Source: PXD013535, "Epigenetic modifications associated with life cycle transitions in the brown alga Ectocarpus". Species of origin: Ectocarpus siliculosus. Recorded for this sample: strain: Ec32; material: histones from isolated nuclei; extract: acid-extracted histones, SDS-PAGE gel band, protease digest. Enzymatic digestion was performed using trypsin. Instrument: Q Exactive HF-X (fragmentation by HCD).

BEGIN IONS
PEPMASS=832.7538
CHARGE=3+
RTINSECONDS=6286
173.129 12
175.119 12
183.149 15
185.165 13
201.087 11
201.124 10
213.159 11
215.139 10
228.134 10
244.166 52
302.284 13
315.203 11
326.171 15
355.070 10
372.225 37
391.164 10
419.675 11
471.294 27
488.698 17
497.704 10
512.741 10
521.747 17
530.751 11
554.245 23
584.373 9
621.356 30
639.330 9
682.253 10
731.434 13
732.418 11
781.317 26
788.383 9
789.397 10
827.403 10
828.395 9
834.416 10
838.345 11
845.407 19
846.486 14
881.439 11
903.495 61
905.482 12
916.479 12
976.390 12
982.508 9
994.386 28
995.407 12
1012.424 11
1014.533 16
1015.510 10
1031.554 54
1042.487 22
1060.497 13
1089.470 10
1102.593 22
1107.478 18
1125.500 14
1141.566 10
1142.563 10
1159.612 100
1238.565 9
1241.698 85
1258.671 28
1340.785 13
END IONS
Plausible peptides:
  TSTC[Propionamide]M[Oxidation]AVGSSLLVGAQGDFIVGAPK (prob. 70%)
Fragment ions: 173.129 (SL-CO internal), 185.165 (LV-CO internal), 201.124 (SL internal), 213.159 (LV internal), 228.134 (AVG internal), 244.166 (y2), 315.203 (y3), 372.225 (y4), 471.294 (y5), 584.373 (y6), 682.253 (b6), 781.317 (b7), 838.345 (b8), 903.495 (y9), 994.386 (b10-H2O), 1014.533 (y10-NH3), 1031.554 (y10), 1102.593 (y11), 1107.478 (b11-H2O), 1125.500 (b11), 1159.612 (y12), 1238.565 (b12), 1258.671 (y13)